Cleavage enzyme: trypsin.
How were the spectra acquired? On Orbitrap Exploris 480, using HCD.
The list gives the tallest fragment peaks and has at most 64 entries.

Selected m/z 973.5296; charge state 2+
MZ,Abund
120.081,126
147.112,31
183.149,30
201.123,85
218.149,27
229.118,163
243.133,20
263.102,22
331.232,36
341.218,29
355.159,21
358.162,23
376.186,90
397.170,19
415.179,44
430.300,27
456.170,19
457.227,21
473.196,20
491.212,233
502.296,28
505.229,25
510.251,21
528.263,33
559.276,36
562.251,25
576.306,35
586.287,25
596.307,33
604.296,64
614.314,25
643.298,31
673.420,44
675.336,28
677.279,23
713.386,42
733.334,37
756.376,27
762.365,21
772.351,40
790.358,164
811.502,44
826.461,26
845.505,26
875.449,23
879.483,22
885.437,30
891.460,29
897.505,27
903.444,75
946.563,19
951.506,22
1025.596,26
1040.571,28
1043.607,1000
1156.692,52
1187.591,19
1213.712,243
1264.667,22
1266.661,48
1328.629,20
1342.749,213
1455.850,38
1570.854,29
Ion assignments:
mz,ion
147.11,y1 +K
218.15,y2 +A
331.23,y3 +L
430.30,y4 +V
673.42,y7 +GSV
845.51,y9 +TA
946.56,y10 +T
1043.61,y11 +P
1156.69,y12 +L
1213.71,y13 +G
1342.75,y14 +E
1455.85,y15 +I
1570.85,y16 +D
229.12,b2 +DL
376.19,b3 +F
491.21,b4 +D
604.30,b5 +I
733.33,b6 +E
790.36,b7 +G
903.44,b8 +L
1025.60,y11-H2O
586.29,b5-H2O
772.35,b7-H2O
885.44,b8-H2O
201.12,a2
762.37,a7
875.45,a8
243.13,IE internal
263.10,FD internal
358.16,DIE internal
415.18,DIEG internal
505.23,FDIE internal
120.08,imm. F
Peptide: DLFDIEGLPTTAGSVVLAK - 99%
Precursor mass error: +2.0 ppm
Matched intensity: 79%
Bonds covered: 14 of 18
Measured neutral mass: 1945.045 Da
Stretches of unproven order: D1-L2, T11-A12, G13-V15
Probable co-eluting peptide: TGPIPDGSIIIAEFENPEGGDPLVLNQK (3+), giving y4 502.30, y7 811.50, b10 951.51, y10 1040.57, b13 1264.67, y12 1266.66